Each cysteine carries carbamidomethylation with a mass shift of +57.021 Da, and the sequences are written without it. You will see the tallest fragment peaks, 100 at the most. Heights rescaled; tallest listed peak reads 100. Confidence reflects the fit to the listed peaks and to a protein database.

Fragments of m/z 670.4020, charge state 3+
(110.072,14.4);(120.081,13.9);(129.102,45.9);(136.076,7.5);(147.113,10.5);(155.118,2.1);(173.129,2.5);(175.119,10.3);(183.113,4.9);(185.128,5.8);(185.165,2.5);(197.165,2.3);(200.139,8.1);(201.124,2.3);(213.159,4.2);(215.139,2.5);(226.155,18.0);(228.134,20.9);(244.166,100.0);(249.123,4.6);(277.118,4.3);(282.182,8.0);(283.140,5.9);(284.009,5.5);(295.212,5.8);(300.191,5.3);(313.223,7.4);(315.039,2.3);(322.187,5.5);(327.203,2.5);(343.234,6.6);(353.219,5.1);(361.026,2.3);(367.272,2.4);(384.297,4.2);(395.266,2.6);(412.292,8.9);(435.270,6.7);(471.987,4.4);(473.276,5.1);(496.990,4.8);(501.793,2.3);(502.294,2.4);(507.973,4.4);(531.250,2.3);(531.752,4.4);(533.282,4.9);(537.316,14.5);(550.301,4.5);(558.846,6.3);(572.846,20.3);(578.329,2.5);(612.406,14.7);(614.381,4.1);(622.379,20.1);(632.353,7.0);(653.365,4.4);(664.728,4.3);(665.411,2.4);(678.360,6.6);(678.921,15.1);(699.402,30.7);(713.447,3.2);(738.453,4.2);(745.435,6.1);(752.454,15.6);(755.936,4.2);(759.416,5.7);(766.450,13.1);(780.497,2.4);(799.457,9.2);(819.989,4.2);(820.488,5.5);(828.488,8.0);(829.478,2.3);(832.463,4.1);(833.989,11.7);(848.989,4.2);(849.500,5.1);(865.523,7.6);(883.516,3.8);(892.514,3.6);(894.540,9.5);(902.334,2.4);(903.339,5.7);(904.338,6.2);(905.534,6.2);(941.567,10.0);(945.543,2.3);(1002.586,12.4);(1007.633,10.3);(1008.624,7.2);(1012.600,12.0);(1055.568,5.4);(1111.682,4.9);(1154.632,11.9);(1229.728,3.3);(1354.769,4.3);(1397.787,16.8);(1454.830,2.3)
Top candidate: KALVSLPANIHVLFYVPK (confidence 0.99)
Modified residues: none | Molecular formula: C98H157N23O22 | Theoretical neutral mass: 2008.1874 Da | Intensity explained: 69% | Bonds covered: 15 of 17 | Protein: BPI fold-containing family B member 3 (BPIFB3, P59826) | Precursor neutral mass: 2008.184 Da | Order not fixed by the main ion series: K1-A2, P7-A8
Identified fragments: 110.072 (H immonium), 120.081 (F immonium), 129.102 (y1-H2O), 136.076 (Y immonium), 147.113 (y1), 173.129 (internal-SL-CO), 183.113 (b2-NH3), 185.128 (internal-AL), 185.165 (internal-LV-CO), 200.139 (b2), 201.124 (internal-SL), 213.159 (internal-LV), 226.155 (y2-H2O), 228.134 (internal-NI), 244.166 (y2), 282.182 (internal-LPA), 283.140 (internal-PAN), 295.212 (b3-H2O), 300.191 (internal-LVS), 313.223 (b3), 343.234 (y3), 384.297 (a4), 395.266 (b4-NH3), 412.292 (b4), 501.793 (y8(2+)), 502.294 (y8(2+)+i), 533.282 (internal-PANIH), 572.846 (b11(2+)), 612.406 (b6), 622.379 (b12(2+)), 632.353 (internal-PANIHV), 653.365 (y5), 664.728 (precursor-NH3(3+)), 678.921 (b13(2+)), 699.402 (y12(2+)), 752.454 (b14(2+)), 755.936 (y13(2+)), 766.450 (y6), 780.497 (b8), 799.457 (y14(2+)), 833.989 (b15(2+)), 848.989 (y15(2+)), 865.523 (y7), 883.516 (b16(2+)), 894.540 (b9), 905.534 (y16(2+)), 1002.586 (y8), 1007.633 (b10), 1397.787 (y12)

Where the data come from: Species sampled: Homo sapiens. Digestion: trypsin. The method of fragmentation was HCD.